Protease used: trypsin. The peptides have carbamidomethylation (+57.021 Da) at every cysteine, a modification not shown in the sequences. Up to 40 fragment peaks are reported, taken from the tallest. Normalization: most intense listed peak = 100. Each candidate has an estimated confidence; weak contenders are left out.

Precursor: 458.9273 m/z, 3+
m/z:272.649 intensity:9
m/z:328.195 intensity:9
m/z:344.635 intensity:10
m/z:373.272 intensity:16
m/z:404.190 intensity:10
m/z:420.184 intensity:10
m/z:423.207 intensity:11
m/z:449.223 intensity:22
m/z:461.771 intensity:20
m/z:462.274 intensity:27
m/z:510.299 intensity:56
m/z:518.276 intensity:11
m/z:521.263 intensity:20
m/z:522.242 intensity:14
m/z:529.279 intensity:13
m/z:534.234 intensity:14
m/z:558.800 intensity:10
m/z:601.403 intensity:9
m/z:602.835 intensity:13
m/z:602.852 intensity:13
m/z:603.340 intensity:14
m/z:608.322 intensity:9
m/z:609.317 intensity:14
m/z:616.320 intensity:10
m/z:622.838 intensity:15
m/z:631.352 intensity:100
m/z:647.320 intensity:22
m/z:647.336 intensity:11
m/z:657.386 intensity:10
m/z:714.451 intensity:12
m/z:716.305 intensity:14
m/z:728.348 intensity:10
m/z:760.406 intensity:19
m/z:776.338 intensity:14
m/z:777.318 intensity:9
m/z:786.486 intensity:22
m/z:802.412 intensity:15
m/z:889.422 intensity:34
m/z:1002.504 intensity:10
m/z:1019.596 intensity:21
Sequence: LGANPHANGGLLLK
Certainty: secure
Chemical formula: C61H103N19O17; Matched intensity: 40%; Bond coverage: 7 of 13; Observed mass: 1373.760 Da
Annotation: y13++ at 631.352; y10++ at 510.299; b10 at 889.422; y10 at 1019.596; y9++ at 461.771; y13-NH3++ at 622.838; y12++ at 602.852; y7 at 714.451; b11 at 1002.504